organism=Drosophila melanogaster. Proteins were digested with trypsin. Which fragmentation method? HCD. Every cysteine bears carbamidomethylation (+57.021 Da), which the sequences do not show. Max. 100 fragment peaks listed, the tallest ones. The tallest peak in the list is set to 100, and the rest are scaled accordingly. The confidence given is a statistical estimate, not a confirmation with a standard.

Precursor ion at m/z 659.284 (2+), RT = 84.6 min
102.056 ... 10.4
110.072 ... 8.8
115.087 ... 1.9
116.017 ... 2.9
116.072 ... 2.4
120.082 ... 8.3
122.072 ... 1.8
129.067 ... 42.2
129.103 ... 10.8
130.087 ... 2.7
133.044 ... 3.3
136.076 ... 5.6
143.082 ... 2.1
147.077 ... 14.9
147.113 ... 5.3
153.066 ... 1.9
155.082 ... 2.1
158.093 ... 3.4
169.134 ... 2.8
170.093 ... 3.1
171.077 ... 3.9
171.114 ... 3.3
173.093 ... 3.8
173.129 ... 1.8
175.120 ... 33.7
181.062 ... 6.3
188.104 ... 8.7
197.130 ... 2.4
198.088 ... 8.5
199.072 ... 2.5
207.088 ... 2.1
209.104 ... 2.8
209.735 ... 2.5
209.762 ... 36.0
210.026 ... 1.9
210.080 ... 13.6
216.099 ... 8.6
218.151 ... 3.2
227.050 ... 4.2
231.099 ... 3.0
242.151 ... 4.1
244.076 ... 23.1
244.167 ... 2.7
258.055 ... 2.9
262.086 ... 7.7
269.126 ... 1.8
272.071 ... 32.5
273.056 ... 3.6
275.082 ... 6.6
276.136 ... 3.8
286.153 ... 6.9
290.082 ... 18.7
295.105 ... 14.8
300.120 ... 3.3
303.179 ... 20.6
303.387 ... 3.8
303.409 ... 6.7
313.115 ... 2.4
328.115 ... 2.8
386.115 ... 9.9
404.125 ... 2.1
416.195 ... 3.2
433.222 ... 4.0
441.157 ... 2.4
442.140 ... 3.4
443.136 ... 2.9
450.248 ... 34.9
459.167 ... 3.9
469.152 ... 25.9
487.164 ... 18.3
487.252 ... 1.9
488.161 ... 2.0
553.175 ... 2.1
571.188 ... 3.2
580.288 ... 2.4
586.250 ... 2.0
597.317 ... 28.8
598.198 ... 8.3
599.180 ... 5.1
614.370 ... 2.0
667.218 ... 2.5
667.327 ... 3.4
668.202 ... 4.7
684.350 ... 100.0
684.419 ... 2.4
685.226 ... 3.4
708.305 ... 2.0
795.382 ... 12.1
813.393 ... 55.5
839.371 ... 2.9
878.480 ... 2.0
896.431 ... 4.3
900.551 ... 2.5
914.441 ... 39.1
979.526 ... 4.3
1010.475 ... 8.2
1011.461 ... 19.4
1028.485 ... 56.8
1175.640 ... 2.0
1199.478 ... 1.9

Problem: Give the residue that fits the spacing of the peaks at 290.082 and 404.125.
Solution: The residue mass of asparagine (N) is 114.043, which matches the gap of 114.043.

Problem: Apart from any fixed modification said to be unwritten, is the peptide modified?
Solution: None to report.

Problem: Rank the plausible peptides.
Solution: ECNTESFFQR (firm, 99%)

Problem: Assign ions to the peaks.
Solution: {"a1": 102.056, "imm(F)": 120.082, "imm(C(cam))": 133.044, "y1-NH3": 158.093, "y1": 175.120, "int NT-CO": 188.104, "int NT-H2O": 198.088, "int NT": 216.099, "int TE": 231.099, "a2": 262.086, "b2-H2O": 272.071, "int CN": 275.082, "int FQ": 276.136, "y2-NH3": 286.153, "b2": 290.082, "y2": 303.179, "b3-H2O": 386.115, "b3": 404.125, "y3-NH3": 433.222, "y3": 450.248, "b4-H2O": 487.164, "y4-NH3": 580.288, "y9-NH3++": 586.250, "y4": 597.317, "y5-NH3": 667.327, "y5": 684.350, "y6-H2O": 795.382, "y6": 813.393, "y7-H2O": 896.431, "y7": 914.441, "y8-H2O": 1010.475, "y8-NH3": 1011.461, "y8": 1028.485}

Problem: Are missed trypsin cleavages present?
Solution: It has none.

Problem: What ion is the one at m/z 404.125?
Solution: m/z 404.125 is identified as b3, representing the first 3 residues (ECN), charge 1+.